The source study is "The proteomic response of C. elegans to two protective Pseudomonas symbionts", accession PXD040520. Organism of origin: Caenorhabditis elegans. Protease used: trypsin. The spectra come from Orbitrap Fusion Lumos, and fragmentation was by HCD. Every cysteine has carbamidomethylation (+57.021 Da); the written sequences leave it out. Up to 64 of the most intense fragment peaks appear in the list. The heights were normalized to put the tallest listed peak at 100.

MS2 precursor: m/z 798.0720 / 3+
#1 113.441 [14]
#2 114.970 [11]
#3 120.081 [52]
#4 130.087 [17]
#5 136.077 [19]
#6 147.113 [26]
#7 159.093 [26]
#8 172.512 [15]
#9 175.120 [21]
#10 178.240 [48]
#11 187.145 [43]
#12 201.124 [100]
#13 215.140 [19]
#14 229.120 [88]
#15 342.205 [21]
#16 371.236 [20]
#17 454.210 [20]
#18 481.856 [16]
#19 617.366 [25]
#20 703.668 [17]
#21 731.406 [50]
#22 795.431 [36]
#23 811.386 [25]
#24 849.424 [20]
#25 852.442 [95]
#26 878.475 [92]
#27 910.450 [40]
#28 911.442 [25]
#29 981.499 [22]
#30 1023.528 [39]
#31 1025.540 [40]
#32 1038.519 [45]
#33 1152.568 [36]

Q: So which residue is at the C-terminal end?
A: K, lysine.

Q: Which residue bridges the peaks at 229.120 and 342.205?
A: The gap equals 113.085 and corresponds to leucine or isoleucine (L/I), which has a residue mass of 113.084.

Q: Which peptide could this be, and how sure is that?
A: DLLATMHQIENTFFNQASAIK
Certainty: 0.99
Not ruled out: none

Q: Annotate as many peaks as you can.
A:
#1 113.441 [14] [n/a]
#2 114.970 [11] [n/a]
#3 120.081 [52] [imm(F)]
#4 130.087 [17] [y1-NH3]
#5 136.077 [19] [n/a]
#6 147.113 [26] [y1]
#7 159.093 [26] [n/a]
#8 172.512 [15] [n/a]
#9 175.120 [21] [n/a]
#10 178.240 [48] [n/a]
#11 187.145 [43] [n/a]
#12 201.124 [100] [a2]
#13 215.140 [19] [n/a]
#14 229.120 [88] [b2]
#15 342.205 [21] [b3]
#16 371.236 [20] [n/a]
#17 454.210 [20] [n/a]
#18 481.856 [16] [n/a]
#19 617.366 [25] [y6]
#20 703.668 [17] [n/a]
#21 731.406 [50] [y7]
#22 795.431 [36] [n/a]
#23 811.386 [25] [n/a]
#24 849.424 [20] [n/a]
#25 852.442 [95] [n/a]
#26 878.475 [92] [y8]
#27 910.450 [40] [b8]
#28 911.442 [25] [n/a]
#29 981.499 [22] [y17-H2O²⁺]
#30 1023.528 [39] [b9]
#31 1025.540 [40] [y9]
#32 1038.519 [45] [n/a]
#33 1152.568 [36] [b10]

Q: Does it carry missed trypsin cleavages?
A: Zero missed sites.